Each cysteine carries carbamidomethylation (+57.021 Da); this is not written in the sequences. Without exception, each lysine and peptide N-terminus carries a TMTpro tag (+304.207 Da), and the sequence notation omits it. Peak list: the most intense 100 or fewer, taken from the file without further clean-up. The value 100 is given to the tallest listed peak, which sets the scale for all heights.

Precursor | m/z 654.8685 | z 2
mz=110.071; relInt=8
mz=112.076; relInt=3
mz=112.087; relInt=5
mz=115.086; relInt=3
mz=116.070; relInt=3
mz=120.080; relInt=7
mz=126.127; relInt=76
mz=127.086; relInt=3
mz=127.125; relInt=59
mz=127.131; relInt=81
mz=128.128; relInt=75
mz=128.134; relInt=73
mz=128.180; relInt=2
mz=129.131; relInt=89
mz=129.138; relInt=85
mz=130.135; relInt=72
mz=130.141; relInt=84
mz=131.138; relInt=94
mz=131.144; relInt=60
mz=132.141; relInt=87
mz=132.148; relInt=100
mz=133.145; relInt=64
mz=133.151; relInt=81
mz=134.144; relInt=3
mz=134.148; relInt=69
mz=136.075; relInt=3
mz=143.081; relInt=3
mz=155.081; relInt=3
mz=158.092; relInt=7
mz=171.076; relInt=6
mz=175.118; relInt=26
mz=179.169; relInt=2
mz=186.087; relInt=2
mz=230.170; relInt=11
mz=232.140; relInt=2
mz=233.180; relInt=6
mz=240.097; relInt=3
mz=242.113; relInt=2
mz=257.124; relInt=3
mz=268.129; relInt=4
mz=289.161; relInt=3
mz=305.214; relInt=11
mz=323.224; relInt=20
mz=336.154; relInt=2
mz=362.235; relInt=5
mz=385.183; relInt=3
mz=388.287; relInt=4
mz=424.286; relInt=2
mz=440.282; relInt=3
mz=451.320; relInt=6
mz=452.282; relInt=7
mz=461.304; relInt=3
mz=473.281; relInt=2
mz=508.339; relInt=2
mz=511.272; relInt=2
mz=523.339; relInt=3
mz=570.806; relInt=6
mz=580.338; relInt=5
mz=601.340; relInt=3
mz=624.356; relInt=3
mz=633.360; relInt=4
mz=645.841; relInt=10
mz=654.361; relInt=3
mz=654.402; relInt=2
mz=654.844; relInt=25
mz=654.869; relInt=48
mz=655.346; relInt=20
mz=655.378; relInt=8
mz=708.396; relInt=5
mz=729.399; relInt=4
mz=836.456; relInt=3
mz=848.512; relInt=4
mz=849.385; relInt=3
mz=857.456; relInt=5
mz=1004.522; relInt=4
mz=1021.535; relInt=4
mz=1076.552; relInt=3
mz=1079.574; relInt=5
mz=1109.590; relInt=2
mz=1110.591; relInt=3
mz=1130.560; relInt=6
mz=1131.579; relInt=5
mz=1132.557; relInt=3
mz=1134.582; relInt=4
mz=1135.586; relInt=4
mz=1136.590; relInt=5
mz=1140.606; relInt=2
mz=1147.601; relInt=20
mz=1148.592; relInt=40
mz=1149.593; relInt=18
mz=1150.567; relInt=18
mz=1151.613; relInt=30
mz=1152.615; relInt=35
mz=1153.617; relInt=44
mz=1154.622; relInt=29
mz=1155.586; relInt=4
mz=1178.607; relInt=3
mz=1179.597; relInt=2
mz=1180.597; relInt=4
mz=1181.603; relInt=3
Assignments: 175.118 -> y1 +R | 473.281 -> y4 +QGL | 601.340 -> y5 +Q | 729.399 -> y6 +Q | 857.456 -> y7 +Q | 452.282 -> b1 +F | 580.338 -> b2 +Q | 708.396 -> b3 +Q | 836.456 -> b4 +Q | 1021.535 -> b6 +QG | 158.092 -> y1-NH3 | 424.286 -> a1 | 654.869 -> precursor^2 | 112.087 -> Imm-R-NH3 | 120.080 -> Imm-F | 305.214 -> whole tag | 126.127 -> reporter | 127.125 -> reporter | 127.131 -> reporter | 128.128 -> reporter | 128.134 -> reporter | 129.131 -> reporter | 129.138 -> reporter | 130.135 -> reporter | 130.141 -> reporter | 131.138 -> reporter | 131.144 -> reporter | 132.141 -> reporter | 132.148 -> reporter | 133.145 -> reporter | 133.151 -> reporter | 134.144 -> reporter | 134.148 -> reporter
Top hit: FQQQQGLR
Certainty: 99%
Mods: only the fixed ones; Chemical formula: C51[13C]7H94N16[15N]2O16; Monoisotopic mass: 1307.7271 Da; Precursor error: -3.5 ppm; Matched intensity: 73%; Bonds covered: 6 of 7; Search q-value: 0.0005; Organism: Homo sapiens

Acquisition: Species of origin: Homo sapiens. The protease here was trypsin. The measurements used Orbitrap Exploris 480 as the mass spectrometer and HCD for fragmentation.